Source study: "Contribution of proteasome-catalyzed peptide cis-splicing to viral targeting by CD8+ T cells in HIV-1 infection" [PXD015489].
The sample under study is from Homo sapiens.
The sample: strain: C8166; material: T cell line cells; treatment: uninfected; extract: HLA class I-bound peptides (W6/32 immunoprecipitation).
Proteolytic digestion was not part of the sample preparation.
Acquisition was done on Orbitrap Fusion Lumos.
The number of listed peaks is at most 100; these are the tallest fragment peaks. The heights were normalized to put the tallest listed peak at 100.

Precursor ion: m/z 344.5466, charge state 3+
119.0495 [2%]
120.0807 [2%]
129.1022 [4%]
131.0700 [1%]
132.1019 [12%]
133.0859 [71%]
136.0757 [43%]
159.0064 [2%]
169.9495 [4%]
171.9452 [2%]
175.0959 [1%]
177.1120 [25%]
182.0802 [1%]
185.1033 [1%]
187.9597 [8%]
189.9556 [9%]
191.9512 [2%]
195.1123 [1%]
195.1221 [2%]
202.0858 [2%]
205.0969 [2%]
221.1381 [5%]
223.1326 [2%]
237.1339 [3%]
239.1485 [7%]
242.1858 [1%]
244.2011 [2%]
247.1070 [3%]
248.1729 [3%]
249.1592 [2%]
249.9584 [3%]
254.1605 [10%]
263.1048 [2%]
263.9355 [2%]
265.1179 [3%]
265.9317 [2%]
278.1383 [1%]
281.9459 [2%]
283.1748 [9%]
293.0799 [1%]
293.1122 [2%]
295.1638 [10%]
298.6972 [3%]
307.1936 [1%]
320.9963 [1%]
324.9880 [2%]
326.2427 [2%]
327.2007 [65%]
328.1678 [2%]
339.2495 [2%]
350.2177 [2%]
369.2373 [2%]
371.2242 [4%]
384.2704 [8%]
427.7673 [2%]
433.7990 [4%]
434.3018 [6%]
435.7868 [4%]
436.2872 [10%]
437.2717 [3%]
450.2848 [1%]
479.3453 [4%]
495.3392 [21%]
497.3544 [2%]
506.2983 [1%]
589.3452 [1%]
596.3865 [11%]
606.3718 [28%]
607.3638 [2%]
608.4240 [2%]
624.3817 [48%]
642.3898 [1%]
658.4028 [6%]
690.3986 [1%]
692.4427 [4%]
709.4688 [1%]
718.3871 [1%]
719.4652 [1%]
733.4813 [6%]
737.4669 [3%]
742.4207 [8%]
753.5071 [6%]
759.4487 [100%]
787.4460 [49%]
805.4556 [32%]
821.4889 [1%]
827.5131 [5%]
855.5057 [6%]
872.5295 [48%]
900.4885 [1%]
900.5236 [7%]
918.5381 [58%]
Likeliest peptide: IKPRELYL, probability 99%
Modifications: none
Precursor mass error: +0.4 ppm
Explained intensity: 34%
Cleavages seen: 6 of 7
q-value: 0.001
Precursor neutral mass: 1030.618 Da
Stretches of unproven order: P3-R4
Peaks accounted for: y1 (132.1019), Y immonium (136.0757), b2 (242.1858), b4^2 (248.1729), y2 (295.1638), b6^2 (369.2373), b4 (495.3392), a5 (596.3865), b5-18 (606.3718), b5 (624.3817), a6 (709.4688), b6 (737.4669), a7 (872.5295), b7 (900.5236), y7 (918.5381)